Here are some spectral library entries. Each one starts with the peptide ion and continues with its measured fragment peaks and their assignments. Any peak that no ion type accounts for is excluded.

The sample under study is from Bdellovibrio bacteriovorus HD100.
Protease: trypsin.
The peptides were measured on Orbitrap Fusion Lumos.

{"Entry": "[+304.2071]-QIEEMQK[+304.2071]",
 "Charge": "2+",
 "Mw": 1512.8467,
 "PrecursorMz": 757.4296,
 "data": [[305.214, 322, "whole tag"], [372.177, 41, "int IEE"], [405.279, 191, "a(1)"], [433.273, 999, "b(1)"], [451.320, 510, "y(1)"], [518.362, 117, "a(2)"], [546.357, 478, "b(2)"], [562.352, 55, "y(2)-NH3"], [579.378, 412, "y(2)"], [647.400, 57, "a(3)"], [675.399, 465, "b(3)"], [710.418, 544, "y(3)"], [748.423, 98, "parent-H2O++"], [748.917, 185, "parent-NH3++"], [776.446, 133, "a(4)"], [804.441, 816, "b(4)"], [821.450, 70, "y(4)-H2O"], [839.461, 364, "y(4)"], [907.487, 58, "a(5)"], [935.481, 489, "b(5)"], [950.498, 42, "y(5)-H2O"], [968.502, 391, "y(5)"], [1035.545, 76, "a(6)"], [1063.539, 379, "b(6)"], [1081.581, 516, "y(6)"]]}
Probability: 99%